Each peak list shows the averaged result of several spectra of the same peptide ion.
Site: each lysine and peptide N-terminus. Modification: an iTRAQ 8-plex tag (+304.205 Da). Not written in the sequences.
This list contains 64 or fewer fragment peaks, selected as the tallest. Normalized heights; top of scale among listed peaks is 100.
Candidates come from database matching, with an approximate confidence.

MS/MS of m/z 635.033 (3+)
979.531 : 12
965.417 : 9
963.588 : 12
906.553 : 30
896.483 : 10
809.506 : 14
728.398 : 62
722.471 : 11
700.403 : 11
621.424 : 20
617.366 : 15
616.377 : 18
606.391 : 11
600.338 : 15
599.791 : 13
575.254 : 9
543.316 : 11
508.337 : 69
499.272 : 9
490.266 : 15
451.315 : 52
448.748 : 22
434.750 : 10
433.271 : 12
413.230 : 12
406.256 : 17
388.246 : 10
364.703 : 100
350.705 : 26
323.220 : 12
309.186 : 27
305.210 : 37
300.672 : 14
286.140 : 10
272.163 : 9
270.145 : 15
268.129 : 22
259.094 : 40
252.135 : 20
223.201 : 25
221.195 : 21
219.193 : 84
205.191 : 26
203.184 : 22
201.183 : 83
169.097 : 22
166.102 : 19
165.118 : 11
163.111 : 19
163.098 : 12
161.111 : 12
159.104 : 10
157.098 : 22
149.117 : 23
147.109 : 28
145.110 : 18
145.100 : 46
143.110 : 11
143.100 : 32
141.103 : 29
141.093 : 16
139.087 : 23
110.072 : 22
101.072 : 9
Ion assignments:
451.315 y1
508.337 y2
621.424 y3
722.471 y4
809.506 y5
906.553 y6
406.256 b1
543.316 b2
272.163 b2(2+)
600.338 b3
300.672 b3(2+)
728.398 b4
364.703 b4(2+)
413.230 b5(2+)
896.483 b6
448.748 b6(2+)
499.272 b7(2+)
979.531 b7-H2O
490.266 b7-H2O(2+)
700.403 a4
252.135 int. PAT-H2O
268.129 int. TPS-H2O
270.145 int. PAT
286.140 int. TPS
101.072 Imm-Q
110.072 Imm-H
305.210 tag ion
Proposed sequence: THGQPATPSTIGK (confidence 99%)
Matched intensity: 44%
Bonds covered: 12 of 12
Protein match: Adenylosuccinate lyase (purB, P0AB89)
Protein positions: 170-182
Residues whose order the peaks leave open: none

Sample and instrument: Sample organism: Escherichia coli. The data were collected using HCD fragmentation.